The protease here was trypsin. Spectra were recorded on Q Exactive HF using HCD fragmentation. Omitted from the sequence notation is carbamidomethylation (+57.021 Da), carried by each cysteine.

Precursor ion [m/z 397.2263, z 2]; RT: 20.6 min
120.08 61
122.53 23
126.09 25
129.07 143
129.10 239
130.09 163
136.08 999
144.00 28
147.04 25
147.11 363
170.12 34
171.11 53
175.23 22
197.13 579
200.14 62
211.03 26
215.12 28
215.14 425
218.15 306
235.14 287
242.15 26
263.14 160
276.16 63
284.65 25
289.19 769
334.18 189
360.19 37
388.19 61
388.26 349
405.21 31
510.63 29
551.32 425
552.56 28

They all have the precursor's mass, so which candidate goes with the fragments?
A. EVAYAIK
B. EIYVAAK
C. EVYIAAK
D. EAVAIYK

Answer: B (EIYVAAK).

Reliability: almost certain, 98%
What each peak is: y1-H2O = 129.10; y1-NH3 = 130.09; imm Y = 136.08; y1 = 147.11; VA internal = 171.11; y2-H2O = 200.14; a2 = 215.14; y2 = 218.15; YV-CO internal = 235.14; VAA internal = 242.15; YV internal = 263.14; y5²⁺ = 276.16; y3 = 289.19; YVA internal = 334.18; b3-H2O = 388.19; y4 = 388.26; YVAA internal = 405.21; y5 = 551.32